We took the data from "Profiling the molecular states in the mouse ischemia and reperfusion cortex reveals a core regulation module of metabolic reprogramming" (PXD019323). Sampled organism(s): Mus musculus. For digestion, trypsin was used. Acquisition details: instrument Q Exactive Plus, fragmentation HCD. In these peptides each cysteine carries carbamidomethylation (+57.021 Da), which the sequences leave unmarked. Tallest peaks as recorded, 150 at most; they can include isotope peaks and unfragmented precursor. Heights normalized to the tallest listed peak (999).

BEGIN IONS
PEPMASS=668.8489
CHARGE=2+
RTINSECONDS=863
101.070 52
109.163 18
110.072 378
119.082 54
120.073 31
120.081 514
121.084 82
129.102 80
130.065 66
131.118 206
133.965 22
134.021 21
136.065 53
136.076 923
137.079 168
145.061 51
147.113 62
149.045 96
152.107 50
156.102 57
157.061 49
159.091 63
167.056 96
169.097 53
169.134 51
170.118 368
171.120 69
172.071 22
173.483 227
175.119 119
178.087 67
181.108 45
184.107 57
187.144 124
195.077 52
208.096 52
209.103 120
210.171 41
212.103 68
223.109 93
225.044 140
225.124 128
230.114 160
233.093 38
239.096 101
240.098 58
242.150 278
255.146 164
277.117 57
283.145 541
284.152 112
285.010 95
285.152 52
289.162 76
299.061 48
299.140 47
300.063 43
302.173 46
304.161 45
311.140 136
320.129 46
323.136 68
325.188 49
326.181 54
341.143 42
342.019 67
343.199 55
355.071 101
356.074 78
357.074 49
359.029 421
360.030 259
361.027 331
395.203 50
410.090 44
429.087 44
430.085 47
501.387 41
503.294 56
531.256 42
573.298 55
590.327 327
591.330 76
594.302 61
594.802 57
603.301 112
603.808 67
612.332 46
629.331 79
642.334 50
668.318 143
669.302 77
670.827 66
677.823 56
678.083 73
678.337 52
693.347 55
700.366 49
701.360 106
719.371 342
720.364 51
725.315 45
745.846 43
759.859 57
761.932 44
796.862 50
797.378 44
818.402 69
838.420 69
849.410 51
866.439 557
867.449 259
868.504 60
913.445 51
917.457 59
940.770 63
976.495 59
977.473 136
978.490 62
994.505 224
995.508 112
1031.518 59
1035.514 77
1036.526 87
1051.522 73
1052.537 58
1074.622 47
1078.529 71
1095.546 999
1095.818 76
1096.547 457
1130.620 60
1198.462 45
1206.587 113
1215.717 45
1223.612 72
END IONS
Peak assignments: 175.12: y1 +R; 289.16: y2 +N; 503.29: y3 +K[+86.0368]; 590.33: y4 +S; 719.37: y5 +E; 866.44: y6 +F; 994.51: y7 +Q; 1095.55: y8 +T; 1223.61: y9 +Q; 242.15: b2 +IQ; 343.20: b3 +T; 573.30: y4-NH3; 701.36: y5-H2O; 849.41: y6-NH3; 976.50: y7-H2O; 977.47: y7-NH3; 1078.53: y8-NH3; 1206.59: y9-NH3; 603.30: y9-H2O 2+; 225.12: b2-NH3; 325.19: b3-H2O; 1031.52: b8-NH3; 101.07: imm Q; 120.08: imm F; 121.08: imm F 13C; 591.33: y4 13C; 603.81: y9-H2O 2+ 13C; 867.45: y6 13C; 995.51: y7 13C; 1096.55: y8 13C
Interpretation: IQTQFESK[+86.0368]NR - highly likely
Modifications: hydroxyisobutyrylation on K8
Formula: C57H93N17O20
Explained intensity: 36%
Backbone bonds with an ion: 9 of 9
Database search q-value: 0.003
Protein's organism: Mus musculus
Cleavage: one end was not made by the enzyme